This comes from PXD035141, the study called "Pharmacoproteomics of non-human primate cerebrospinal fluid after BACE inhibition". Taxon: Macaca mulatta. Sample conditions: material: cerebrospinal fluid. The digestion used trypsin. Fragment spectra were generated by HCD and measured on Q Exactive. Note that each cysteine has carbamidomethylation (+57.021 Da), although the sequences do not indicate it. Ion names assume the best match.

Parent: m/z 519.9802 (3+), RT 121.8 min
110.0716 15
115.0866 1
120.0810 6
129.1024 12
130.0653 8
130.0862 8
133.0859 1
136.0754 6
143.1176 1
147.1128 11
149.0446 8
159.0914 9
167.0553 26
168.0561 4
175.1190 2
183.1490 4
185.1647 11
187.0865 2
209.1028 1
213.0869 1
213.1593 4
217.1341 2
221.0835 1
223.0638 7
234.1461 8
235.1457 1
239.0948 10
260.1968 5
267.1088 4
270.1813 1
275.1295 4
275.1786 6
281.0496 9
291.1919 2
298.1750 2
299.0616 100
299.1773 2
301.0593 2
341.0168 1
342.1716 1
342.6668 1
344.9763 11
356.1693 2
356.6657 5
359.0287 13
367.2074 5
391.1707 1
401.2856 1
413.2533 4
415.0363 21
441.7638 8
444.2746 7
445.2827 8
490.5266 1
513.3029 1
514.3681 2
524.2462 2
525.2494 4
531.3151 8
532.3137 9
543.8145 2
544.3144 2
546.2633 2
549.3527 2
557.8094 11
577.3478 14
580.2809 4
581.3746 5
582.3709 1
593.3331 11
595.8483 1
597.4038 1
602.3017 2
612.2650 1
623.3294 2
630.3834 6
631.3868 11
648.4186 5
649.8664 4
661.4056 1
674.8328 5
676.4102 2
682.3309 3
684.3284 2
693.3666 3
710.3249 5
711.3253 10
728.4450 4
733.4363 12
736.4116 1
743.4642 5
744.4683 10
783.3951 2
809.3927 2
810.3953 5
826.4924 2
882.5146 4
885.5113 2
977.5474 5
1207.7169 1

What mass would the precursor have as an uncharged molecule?
Applying (m/z − 1.00728) × 3 yields 1556.919 Da.

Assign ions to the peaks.
147.1128,y1
260.1968,y2
581.3746,y5
291.1919,y5++
728.4450,y6
413.2533,y7++
882.5146,y8
441.7638,y8++
367.2074,b3
577.3478,b5
676.4102,b6
733.4363,b7
977.5474,b9
557.8094,b10++
593.3331,b11++
649.8664,b12++
129.1024,y1-H2O
130.0862,y1-NH3
549.3527,a5
648.4186,a6
270.1813,int. IVG
356.1693,int. FHA
110.0716,imm. H
120.0810,imm. F

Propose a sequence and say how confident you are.
[-17.0265]-QVRPIVGPFHAILK
Est. probability: 99%

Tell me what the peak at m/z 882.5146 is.
Peak at m/z 882.5146, assigned y8: the last 8 residues (GPFHAILK), charge 1+.